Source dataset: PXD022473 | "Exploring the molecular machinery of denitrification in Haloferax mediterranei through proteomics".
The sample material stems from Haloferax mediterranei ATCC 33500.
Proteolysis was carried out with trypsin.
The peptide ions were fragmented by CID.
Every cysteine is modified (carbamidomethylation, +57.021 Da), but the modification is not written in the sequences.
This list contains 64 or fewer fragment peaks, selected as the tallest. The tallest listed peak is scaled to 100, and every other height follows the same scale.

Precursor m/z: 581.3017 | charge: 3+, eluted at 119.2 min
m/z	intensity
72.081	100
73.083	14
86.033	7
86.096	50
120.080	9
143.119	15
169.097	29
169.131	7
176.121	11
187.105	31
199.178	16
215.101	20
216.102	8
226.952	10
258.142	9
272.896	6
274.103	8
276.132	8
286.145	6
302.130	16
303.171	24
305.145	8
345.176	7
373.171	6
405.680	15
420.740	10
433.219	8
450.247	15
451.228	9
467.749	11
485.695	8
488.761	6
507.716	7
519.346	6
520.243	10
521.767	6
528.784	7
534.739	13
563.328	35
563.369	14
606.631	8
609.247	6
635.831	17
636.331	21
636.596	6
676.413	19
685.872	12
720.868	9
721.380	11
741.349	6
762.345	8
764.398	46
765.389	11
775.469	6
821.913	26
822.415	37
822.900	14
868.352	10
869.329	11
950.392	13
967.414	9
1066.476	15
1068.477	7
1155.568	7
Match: VDSAVVDAMGVLLFGAR + a sodium ion in place of a proton (+21.982 Da) (site open)
Estimated confidence: 0.90
Organism: Haloferax mediterranei | Measured neutral mass: 1740.883 Da
Ions assigned: 72.081 [imm V]; 73.083 [imm V M+1]; 86.096 [imm L/I]; 120.080 [imm F]; 187.105 [a2]; 215.101 [b2]; 258.142 [int. SAV]; 274.103 [int. DSA]; 276.132 [int. FGA]; 302.130 [b3]; 345.176 [a4]; 373.171 [b4]; 433.219 [y4-NH3]; 450.247 [y4]; 563.328 [y5]; 635.831 [y12^2+]; 636.331 [y12^2+ M+1]; 676.413 [y6]; 764.398 [y15^2+]; 821.913 [y16^2+]; 822.415 [y16^2+ M+1]; 967.414 [b10]; 1066.476 [b11]